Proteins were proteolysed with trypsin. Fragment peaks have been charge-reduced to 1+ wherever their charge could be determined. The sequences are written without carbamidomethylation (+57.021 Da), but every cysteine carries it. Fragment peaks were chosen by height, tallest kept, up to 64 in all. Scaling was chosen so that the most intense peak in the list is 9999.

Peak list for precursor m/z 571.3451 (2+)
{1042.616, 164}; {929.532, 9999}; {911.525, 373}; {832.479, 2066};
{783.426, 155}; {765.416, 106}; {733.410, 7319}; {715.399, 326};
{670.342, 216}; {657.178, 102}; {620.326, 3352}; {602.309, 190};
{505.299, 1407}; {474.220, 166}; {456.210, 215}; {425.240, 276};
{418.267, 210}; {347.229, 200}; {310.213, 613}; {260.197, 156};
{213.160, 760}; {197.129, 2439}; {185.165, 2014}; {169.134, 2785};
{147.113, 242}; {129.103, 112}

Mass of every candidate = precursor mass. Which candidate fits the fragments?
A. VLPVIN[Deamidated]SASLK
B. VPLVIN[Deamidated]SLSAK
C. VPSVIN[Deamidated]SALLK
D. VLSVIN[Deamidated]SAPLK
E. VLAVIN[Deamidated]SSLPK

Option A.

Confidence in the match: near certain
Explained peaks: 147.113 y1 +K, 260.197 y2 +L, 347.229 y3 +S, 418.267 y4 +A, 505.299 y5 +S, 620.326 y6 +N[Deamidated], 733.410 y7 +I, 832.479 y8 +V, 929.532 y9 +P, 1042.616 y10 +L, 213.160 b2 +VL, 310.213 b3 +P, 129.103 y1-18, 602.309 y6-18, 715.399 y7-18, 911.525 y9-18, 185.165 a2, 169.134 internal PV-28, 197.129 internal PV, 425.240 internal PVIN[Deamidated]